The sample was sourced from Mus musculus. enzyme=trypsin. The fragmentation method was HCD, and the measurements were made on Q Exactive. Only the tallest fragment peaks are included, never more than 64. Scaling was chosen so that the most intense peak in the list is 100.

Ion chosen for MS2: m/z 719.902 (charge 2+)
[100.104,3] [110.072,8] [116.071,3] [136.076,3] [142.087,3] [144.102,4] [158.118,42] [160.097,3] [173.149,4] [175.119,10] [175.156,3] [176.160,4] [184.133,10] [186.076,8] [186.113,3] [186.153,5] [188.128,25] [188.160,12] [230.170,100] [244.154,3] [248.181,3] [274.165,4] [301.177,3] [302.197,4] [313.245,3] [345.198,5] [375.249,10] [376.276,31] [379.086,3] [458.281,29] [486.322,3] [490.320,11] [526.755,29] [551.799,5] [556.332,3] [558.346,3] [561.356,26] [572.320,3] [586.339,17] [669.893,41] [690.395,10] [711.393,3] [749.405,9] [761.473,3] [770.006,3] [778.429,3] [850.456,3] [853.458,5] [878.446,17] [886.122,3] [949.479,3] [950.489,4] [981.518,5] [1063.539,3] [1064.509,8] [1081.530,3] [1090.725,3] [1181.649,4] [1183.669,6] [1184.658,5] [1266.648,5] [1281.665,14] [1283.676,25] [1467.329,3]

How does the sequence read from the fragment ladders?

Precursor (2+) at m/z 719.902: neutral mass 1437.789 Da.

With water plus a proton (19.018) as the starting point, the y ladder from the C-terminus reads:
y1 376.276: +357.258 = K(+229.16)
y2 490.320: +114.044 = N
y3 561.356: +71.036 = A
y4 690.395: +129.039 = E
y5 853.458: +163.063 = Y
y6 981.518: +128.060 = Q
Whole peptide (MH+) minus the last y ion: 457.28 = a gap, perhaps D + L/I, or E + V, after taking off the terminal +229.16

b ions in order from the N-terminus, measured from a proton (1.007):
b ion 458.281: +457.274 = a gap, perhaps D + L/I, or E + V, or M + P, after taking off the terminal +229.16
b ion 586.339: +128.058 = Q
b ion 749.405: +163.066 = Y
b ion 878.446: +129.041 = E
b ion 949.479: +71.033 = A
b ion 1063.539: +114.060 = N
From the final b ion to the full peptide (MH+, water subtracted): 357.25 = K(+229.16)

Reading, N- to C-terminus: [gap 457.274]QYEANK(+229.16) (unresolved stretches are given as masses).

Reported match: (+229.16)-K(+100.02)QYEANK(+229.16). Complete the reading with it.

457.274: (+229.16)-K(+100.02), 457.274 by calculation
Peptide mass: 1437.787 Da (calculated).

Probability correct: 0.90
Matched peaks: 136.076 -> imm(Y) | 230.170 -> intact tag | 376.276 -> y1 | 458.281 -> b1 | 490.320 -> y2 | 558.346 -> a2 | 561.356 -> y3 | 586.339 -> b2 | 690.395 -> y4 | 711.393 -> parent-17^2 | 749.405 -> b3 | 850.456 -> a4 | 853.458 -> y5 | 878.446 -> b4 | 949.479 -> b5 | 981.518 -> y6 | 1063.539 -> b6